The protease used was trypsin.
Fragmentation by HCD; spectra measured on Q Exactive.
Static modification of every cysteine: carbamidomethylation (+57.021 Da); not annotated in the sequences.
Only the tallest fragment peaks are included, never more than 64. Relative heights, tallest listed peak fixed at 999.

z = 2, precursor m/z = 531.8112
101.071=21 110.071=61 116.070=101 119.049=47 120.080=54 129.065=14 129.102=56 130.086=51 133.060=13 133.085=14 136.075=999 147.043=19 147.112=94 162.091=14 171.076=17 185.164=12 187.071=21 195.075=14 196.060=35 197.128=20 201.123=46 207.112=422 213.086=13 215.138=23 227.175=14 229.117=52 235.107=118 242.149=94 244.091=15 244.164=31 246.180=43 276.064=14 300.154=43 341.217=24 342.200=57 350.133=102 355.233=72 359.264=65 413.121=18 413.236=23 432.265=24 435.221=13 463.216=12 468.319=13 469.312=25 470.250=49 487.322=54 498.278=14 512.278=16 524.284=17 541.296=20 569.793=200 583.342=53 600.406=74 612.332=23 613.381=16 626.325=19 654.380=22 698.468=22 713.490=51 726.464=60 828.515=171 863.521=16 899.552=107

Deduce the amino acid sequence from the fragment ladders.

The precursor ion at m/z 531.8112 carries charge 2+, so its neutral mass is 1061.608 Da.

y ladder, read from the C-terminal end, beginning with water plus a proton (19.018):
y1 147.112: +128.094 = K
y2 246.180: +99.068 = V
y3 359.264: +113.084 = L/I
y4 487.322: +128.058 = Q
y5 600.406: +113.084 = L/I
y6 713.490: +113.084 = L/I
y7 828.515: +115.025 = D
y8 899.552: +71.037 = A
Going from the last y ion to the whole peptide (MH+): 163.06 = Y

b series from the N-terminal end, starting value H+ (1.007):
b2 235.107: +234.100 = maybe A + Y, or F + S, or H + P; order not shown
b3 350.133: +115.026 = D
b4 463.216: +113.083 = L/I

Record: peptide YADLLQLVK, matched; mass 1061.612 Da, calculated. Telling L from I takes more than these masses.

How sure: very strong
Fragment assignments: 101.071 imm(Q), 129.102 y1-H2O, 130.086 y1-NH3, 136.075 imm(Y), 147.112 y1, 187.071 internal AD, 201.123 internal DL-CO, 207.112 a2, 227.175 internal LL, 229.117 internal DL, 235.107 b2, 242.149 internal LQ, 244.164 y4++, 246.180 y2, 300.154 internal ADL, 341.217 internal QLV, 342.200 internal DLL, 350.133 b3, 355.233 internal LLQ, 359.264 y3, 413.236 internal ADLL, 435.221 a4, 463.216 b4, 468.319 internal LLQL, 469.312 y4-H2O, 487.322 y4, 600.406 y5, 713.490 y6, 828.515 y7, 899.552 y8